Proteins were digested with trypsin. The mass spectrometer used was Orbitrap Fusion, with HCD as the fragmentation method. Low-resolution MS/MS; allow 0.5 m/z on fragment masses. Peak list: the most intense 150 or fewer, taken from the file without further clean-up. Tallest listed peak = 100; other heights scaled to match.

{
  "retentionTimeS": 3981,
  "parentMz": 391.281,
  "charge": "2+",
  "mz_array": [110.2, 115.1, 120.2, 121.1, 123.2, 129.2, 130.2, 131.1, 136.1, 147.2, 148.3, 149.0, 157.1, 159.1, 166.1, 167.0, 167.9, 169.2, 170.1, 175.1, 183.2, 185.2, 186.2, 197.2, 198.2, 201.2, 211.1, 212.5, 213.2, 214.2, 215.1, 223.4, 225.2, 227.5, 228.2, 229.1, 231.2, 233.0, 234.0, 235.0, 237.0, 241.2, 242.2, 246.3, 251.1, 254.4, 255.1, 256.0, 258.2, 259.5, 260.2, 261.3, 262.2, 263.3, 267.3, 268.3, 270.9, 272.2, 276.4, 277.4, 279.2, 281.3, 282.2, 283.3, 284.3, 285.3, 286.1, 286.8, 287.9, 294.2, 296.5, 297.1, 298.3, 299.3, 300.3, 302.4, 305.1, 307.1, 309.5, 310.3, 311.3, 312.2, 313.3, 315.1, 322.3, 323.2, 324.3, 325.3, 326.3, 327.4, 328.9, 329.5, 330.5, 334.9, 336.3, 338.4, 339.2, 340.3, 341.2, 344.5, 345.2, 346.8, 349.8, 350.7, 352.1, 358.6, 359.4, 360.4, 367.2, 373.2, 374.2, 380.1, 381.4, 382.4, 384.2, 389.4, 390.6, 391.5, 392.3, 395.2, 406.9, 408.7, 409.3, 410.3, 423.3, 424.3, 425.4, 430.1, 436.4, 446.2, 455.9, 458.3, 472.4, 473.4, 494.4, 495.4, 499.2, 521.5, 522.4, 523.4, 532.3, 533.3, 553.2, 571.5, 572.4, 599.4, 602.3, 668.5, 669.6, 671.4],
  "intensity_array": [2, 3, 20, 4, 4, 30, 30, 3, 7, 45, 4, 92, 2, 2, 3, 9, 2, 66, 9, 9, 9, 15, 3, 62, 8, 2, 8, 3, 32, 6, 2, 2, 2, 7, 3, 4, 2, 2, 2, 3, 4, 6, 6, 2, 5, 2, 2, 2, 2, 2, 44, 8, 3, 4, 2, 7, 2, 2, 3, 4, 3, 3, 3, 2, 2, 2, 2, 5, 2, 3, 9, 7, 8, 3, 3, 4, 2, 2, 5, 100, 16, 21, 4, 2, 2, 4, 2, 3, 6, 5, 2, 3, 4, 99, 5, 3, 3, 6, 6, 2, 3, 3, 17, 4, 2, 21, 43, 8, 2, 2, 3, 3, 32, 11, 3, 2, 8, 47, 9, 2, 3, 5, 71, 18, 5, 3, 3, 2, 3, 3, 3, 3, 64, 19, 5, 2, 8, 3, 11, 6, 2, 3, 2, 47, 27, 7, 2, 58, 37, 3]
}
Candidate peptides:
1) IPVLVIK (0.99)
Modified residues: none
Formula: C39H72N8O8
Explained intensity: 36%
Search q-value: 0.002
What each peak is: 147.2 y1 | 260.2 y2 | 359.4 y3 | 472.4 y4 | 571.5 y5 | 668.5 y6 | 334.9 y6 2+ | 211.1 b2 | 310.3 b3 | 423.3 b4 | 522.4 b5 | 129.2 y1-H2O | 183.2 a2 | 360.4 y3 isotope | 473.4 y4 isotope